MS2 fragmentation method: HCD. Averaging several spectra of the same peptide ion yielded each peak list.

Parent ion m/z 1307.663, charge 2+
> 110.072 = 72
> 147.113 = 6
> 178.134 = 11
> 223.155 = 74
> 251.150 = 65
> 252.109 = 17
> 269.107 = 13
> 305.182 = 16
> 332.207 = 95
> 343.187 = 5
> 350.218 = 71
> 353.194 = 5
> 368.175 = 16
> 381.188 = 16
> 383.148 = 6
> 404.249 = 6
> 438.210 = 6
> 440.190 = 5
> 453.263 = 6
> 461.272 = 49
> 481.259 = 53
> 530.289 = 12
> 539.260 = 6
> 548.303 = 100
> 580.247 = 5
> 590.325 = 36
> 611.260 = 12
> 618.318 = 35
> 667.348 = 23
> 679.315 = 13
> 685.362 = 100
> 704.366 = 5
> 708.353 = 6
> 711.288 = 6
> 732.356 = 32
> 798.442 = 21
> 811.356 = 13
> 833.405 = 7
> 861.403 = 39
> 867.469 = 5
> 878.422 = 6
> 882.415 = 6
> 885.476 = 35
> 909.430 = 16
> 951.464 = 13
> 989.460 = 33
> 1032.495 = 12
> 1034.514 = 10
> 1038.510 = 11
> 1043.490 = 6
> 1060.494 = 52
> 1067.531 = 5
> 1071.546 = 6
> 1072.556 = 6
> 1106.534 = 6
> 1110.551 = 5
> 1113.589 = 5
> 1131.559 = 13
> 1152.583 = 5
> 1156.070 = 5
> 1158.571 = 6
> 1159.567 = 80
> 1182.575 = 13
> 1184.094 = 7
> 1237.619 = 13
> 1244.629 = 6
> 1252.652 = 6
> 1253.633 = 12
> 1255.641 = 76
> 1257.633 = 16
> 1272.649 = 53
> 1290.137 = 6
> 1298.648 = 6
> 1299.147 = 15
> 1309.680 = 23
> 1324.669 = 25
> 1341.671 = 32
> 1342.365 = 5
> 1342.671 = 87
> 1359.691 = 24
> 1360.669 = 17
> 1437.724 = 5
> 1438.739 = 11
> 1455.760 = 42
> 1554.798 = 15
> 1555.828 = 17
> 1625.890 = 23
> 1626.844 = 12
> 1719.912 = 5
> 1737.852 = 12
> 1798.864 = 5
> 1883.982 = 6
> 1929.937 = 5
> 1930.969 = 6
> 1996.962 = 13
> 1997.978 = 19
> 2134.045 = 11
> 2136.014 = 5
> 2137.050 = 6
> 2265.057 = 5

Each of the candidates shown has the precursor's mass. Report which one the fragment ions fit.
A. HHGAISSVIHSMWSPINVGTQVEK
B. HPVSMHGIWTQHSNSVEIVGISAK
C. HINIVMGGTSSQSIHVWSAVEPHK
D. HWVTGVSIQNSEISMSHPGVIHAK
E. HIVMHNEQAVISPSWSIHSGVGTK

E, i.e. HIVMHNEQAVISPSWSIHSGVGTK. Count of matched b and y ions: 3 for A, 4 for B, 4 for C, 1 for D and 31 for E.

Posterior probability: 0.99
What each peak is:
| m/z | ion |
|---|---|
| 548.303 | y6 |
| 685.362 | y7 |
| 332.207 | b3-H2O |
| 1342.671 | y13 |
| 1159.567 | b10 |
| 1255.641 | y12 |
| 223.155 | a2 |
| 110.072 | imm H |
| 350.218 | b3 |
| 251.150 | b2 |
| 481.259 | b4 |
| 1272.649 | b11 |
| 1060.494 | b9 |
| 461.272 | y5 |
| 1455.760 | y14 |
| 861.403 | b7 |
| 590.325 | a5 |
| 618.318 | b5 |
| 885.476 | y9 |
| 989.460 | b8 |
| 732.356 | b6 |
| 1341.671 | b12-H2O |
| 1324.669 | y13-H2O |
| 1359.691 | b12 |
| 667.348 | y7-H2O |
| 1625.890 | y16 |
| 798.442 | y8 |
| 252.109 | int HN |
| 381.188 | int HSGV |
| 368.175 | int VMH |
| 305.182 | y3 |
| 1299.147 | precursor-NH3++ |
| 1554.798 | y15 |
| 269.107 | int MH |
| 1237.619 | y12-H2O |
| 1182.575 | y22++ |
| 1131.559 | a10 |
| 530.289 | y6-H2O |
| 1032.495 | a9 |
| 2134.045 | y20 |
| 1438.739 | b13-H2O |
| 833.405 | a7 |
| 1184.094 | b22++ |
| 147.113 | y1 |
| 1930.969 | b17 iso1 |
| 1298.648 | precursor-H2O++ |
| 383.148 | int MHN |
| 1158.571 | y11 |
| 708.353 | int PSWSIH |
| 2137.050 | b19-NH3 |
| 1072.556 | y10 iso1 |
| 1071.546 | y10 |
| 453.263 | a4 |
| 404.249 | y4 |
| 1929.937 | b17 |
| 867.469 | y9-H2O |
| 1067.531 | y20++ |
| 2136.014 | b19-H2O |
| 1437.724 | y14-H2O |
| 1798.864 | b16-H2O |
| 704.366 | a6 |